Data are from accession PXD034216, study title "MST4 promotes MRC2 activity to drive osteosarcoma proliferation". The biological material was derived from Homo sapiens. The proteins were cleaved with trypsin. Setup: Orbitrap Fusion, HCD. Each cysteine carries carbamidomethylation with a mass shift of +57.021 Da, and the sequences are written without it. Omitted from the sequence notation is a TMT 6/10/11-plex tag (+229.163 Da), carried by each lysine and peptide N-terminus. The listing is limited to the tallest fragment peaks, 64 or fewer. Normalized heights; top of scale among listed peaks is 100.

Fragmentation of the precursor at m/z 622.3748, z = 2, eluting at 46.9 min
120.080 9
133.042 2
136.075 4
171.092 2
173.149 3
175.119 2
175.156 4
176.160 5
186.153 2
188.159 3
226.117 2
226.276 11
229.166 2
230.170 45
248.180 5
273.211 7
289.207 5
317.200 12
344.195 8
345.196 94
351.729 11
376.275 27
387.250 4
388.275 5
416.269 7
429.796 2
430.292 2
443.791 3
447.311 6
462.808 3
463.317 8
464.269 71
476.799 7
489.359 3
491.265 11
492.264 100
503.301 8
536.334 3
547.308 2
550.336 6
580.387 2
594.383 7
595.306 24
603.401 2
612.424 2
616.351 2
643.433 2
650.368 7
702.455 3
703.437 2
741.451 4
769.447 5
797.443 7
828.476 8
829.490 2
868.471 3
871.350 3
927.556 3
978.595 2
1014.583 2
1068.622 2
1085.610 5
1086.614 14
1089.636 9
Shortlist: {"SVSFFAK": "99%"}
Modifications: only the fixed ones
Theoretical neutral mass: 1242.7378 Da
Precursor error: -2.2 ppm
Cleavages seen: 6 of 6
Protein match: Elongator complex protein 6 (ELP6, Q0PNE2)
Protein positions: 253-259
Organism: Homo sapiens
Stretches of unproven order: none
Assigned peaks:
m/z 120.080: imm F
m/z 230.170: whole tag
m/z 289.207: a1
m/z 317.200: b1
m/z 376.275: y1
m/z 388.275: a2
m/z 416.269: b2
m/z 447.311: y2
m/z 503.301: b3
m/z 594.383: y3
m/z 650.368: b4
m/z 741.451: y4
m/z 769.447: a5
m/z 797.443: b5
m/z 828.476: y5
m/z 868.471: b6
m/z 927.556: y6